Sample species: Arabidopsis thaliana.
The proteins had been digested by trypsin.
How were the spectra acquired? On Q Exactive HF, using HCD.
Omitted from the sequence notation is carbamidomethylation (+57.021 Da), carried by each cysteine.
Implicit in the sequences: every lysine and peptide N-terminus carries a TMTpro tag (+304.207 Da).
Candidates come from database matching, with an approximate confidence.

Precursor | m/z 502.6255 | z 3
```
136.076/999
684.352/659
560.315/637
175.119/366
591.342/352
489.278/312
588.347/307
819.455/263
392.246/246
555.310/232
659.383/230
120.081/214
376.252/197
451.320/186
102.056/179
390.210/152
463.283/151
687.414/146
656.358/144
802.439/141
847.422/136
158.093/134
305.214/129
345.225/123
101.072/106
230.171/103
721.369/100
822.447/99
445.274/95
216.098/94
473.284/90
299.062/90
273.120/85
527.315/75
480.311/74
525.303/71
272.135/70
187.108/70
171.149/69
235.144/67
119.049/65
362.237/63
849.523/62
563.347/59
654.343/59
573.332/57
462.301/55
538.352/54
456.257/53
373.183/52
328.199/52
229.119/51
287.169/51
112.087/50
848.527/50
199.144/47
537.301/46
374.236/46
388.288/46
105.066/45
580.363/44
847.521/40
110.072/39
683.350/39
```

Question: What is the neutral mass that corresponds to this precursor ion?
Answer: The m/z less the proton mass (1.00728), all multiplied by 3, is 1504.855 Da.

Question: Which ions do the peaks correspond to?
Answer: y1 = 175.119; y3 = 390.210; y4 = 489.278; y5 = 588.347; y6 = 687.414; y7 = 802.439; b1 = 376.252; b2 = 463.283; b3 = 591.342; b5 = 819.455; y1-NH3 = 158.093; y2-NH3 = 272.135; y3-NH3 = 373.183; b2-H2O = 445.274; b3-H2O = 573.332; a3 = 563.347; immonium Q = 101.072; immonium R-NH3 = 112.087; cleaved tag = 305.214

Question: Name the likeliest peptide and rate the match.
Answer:
- ASQLDVVVTNR [99%]